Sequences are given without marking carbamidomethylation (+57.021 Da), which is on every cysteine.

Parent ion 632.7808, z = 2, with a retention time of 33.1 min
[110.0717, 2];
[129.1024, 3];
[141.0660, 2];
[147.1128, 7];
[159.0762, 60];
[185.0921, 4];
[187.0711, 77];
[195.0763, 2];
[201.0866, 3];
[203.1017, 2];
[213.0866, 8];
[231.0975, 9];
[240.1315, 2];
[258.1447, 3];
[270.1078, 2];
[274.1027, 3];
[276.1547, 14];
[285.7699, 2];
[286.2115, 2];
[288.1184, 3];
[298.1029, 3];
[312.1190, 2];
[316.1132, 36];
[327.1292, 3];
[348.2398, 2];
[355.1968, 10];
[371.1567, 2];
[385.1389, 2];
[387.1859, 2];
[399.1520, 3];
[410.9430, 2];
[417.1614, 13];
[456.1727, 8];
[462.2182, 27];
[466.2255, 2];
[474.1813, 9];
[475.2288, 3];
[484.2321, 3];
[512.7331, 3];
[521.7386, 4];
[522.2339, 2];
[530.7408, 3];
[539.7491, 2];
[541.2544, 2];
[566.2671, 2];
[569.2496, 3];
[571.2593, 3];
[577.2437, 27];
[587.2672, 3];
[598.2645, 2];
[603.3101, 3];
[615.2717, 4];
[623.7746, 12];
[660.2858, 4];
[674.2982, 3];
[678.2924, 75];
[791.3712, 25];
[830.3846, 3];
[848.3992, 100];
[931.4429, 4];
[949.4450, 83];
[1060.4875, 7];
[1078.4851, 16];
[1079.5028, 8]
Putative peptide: DAETGLTDGEEK (firm)
Mods: none; Chemical formula: C50H81N13O25; Monoisotopic mass: 1263.5467 Da; Measured neutral mass: 1263.547 Da; Stretches of unproven order: D1-A2, G9-E10
Identified fragments: 129.10 = y1-H2O, 147.11 = y1, 159.08 = a2, 187.07 = b2, 201.09 = internal AE, 203.10 = internal ET-CO, 213.09 = internal ET-H2O, 231.10 = internal ET, 258.14 = y2-H2O, 274.10 = internal TDG, 276.15 = y2, 288.12 = a3, 298.10 = b3-H2O, 316.11 = b3, 387.19 = y3-H2O, 399.15 = b4-H2O, 417.16 = b4, 456.17 = b5-H2O, 462.22 = y4, 466.23 = y9-H2O++, 474.18 = b5, 475.23 = y9++, 530.74 = y10-H2O++, 539.75 = y10++, 566.27 = y11-H2O++, 569.25 = b6-H2O, 577.24 = y5, 587.27 = b6, 623.77 = prec-H2O++, 660.29 = y6-H2O, 678.29 = y6, 791.37 = y7, 830.38 = y8-H2O, 848.40 = y8, 931.44 = y9-H2O, 949.45 = y9, 1060.49 = y10-H2O, 1078.49 = y10

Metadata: The sample analysed here came from Homo sapiens. The method of fragmentation was HCD.